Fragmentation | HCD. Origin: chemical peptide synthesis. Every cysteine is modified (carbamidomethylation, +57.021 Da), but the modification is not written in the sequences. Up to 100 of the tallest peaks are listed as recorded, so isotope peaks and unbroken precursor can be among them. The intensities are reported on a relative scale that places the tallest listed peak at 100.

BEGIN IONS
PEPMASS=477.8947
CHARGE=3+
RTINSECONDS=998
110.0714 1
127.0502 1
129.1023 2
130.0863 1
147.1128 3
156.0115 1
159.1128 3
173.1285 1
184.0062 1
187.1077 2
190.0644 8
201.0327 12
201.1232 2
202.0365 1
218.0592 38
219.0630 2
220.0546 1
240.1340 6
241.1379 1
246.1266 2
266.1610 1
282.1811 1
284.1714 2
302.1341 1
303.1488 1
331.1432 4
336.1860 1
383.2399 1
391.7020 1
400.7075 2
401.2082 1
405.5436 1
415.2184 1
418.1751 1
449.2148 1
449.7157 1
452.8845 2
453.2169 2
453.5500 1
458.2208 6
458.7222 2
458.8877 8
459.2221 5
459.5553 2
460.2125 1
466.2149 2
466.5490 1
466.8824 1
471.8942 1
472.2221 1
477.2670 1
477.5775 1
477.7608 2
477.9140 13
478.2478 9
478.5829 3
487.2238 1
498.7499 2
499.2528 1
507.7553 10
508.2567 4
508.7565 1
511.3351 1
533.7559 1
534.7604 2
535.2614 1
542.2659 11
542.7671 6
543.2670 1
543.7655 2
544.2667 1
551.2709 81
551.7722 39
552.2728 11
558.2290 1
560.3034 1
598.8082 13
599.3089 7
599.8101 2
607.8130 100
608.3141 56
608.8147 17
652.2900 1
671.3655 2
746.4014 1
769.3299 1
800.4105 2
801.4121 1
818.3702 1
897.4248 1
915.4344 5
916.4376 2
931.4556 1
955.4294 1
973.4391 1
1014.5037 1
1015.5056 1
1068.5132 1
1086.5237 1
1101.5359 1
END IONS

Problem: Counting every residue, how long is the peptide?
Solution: 12 residues long.

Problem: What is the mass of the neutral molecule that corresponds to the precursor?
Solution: 1430.662 Da, i.e. (m/z − 1.00728) × 3.

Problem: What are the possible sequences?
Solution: GCISVDECKVHK
Confidence: 0.99

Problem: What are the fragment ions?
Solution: imm. H (110.0714); y1-H2O+ (129.1023); y1-NH3+ (130.0863); y1+ (147.1128); internal-SV-CO (159.1128); internal-IS-CO (173.1285); internal-SV (187.1077); a2+ (190.0644); internal-IS (201.1232); b2+ (218.0592); b2+ M+1 (219.0630); y2-H2O+ (266.1610); y2+ (284.1714); internal-SVD (302.1341); a3+ (303.1488); b3+ (331.1432); y5++ (336.1860); y3+ (383.2399); y6-H2O++ (391.7020); y6++ (400.7075); y6++ M+1 (401.2082); y10+++ (405.5436); internal-ISVD (415.2184); b4+ (418.1751); y7-H2O++ (449.2148); y7-H2O++ M+1 (449.7157); y7++ (458.2208); y7++ M+1 (458.7222); y11+++ (458.8877); y11+++ M+1 (459.2221); y11+++ M+2 (459.5553); prec-H2O+++ (471.8942); prec-NH3+++ (472.2221); y8-H2O++ (498.7499); y8-H2O++ M+1 (499.2528); y8++ (507.7553); y8++ M+1 (508.2567); y8++ M+2 (508.7565); y4+ (511.3351); y9-H2O++ (542.2659); y9-H2O++ M+1 (542.7671); y9-H2O++ M+2 (543.2670); y9-H2O++ M+3 (543.7655); y9++ (551.2709); y9++ M+1 (551.7722); y9++ M+2 (552.2728); y10-H2O++ (598.8082); y10-H2O++ M+1 (599.3089); y10-H2O++ M+2 (599.8101); y10++ (607.8130); y10++ M+1 (608.3141); y10++ M+2 (608.8147); y5+ (671.3655); y6+ (800.4105); y6+ M+1 (801.4121); y7-H2O+ (897.4248); y7+ (915.4344); y7+ M+1 (916.4376); y8+ (1014.5037); y8+ M+1 (1015.5056); y9+ (1101.5359)